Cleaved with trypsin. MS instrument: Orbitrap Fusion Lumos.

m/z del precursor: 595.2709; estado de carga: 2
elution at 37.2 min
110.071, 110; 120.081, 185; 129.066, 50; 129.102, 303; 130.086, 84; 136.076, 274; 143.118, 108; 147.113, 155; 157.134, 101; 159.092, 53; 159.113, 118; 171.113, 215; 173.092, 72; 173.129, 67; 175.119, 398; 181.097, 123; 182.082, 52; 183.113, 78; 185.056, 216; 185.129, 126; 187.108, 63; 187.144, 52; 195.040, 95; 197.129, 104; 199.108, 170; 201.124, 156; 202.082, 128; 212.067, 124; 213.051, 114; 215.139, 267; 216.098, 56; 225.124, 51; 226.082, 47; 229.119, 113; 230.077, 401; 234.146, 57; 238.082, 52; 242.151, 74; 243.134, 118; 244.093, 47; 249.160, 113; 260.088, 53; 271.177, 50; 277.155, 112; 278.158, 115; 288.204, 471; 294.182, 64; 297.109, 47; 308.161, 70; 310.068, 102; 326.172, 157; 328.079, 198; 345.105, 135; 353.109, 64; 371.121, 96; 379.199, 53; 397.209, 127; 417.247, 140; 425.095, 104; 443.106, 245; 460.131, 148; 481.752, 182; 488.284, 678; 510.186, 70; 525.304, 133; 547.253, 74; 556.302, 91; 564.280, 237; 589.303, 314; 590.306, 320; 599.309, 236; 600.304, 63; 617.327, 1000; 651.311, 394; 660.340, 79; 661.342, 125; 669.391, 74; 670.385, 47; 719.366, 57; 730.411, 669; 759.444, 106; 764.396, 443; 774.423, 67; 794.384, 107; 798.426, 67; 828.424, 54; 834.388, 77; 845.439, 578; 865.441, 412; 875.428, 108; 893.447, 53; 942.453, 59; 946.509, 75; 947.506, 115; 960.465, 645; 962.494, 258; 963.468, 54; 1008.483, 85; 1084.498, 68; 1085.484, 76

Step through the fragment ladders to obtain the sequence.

Taking the precursor at m/z 595.2709 with its charge of 2+, we get a neutral mass of 1188.527 Da.

y series, C-terminal residue first, counted from water plus a proton (19.018):
y1 175.119: +156.101 = R
y2 288.204: +113.085 = L/I
y3 417.247: +129.043 = E
y4 488.284: +71.037 = A
y5 617.327: +129.043 = E
y6 730.411: +113.084 = L/I
y7 845.439: +115.028 = D
y8 960.465: +115.026 = D
From the final y ion to the full peptide (MH+): 229.07 = a gap that could be D + N

b ladder, starting at 1.007 for a proton, read from the N-terminus:
b2 230.077: +229.070 = a gap that could be D + N
b3 345.105: +115.028 = D
b4 460.131: +115.026 = D

Partial sequence: [gap 229.070]DDLEAELR. L = Leu or Ile.

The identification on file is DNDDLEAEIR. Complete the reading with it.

Gap 229.070 -> DN (229.070)
Its calculated mass is 1188.526 Da, and the precursor gives 1188.527.

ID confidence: secure, 99%
Explained peaks:
y1 175.119
y2 288.204
y3 417.247
y4 488.284
y5 617.327
y6 730.411
y7 845.439
y8 960.465
b2 230.077
b3 345.105
b4 460.131
y2-NH3 271.177
y5-NH3 600.304
y8-H2O 942.453
b2-H2O 212.067
b2-NH3 213.051
b3-NH3 328.079
b4-NH3 443.106
a2 202.082
int DL-CO 201.124
int LE-CO 215.139
int LE-H2O 225.124
int DL 229.119
int LE 243.134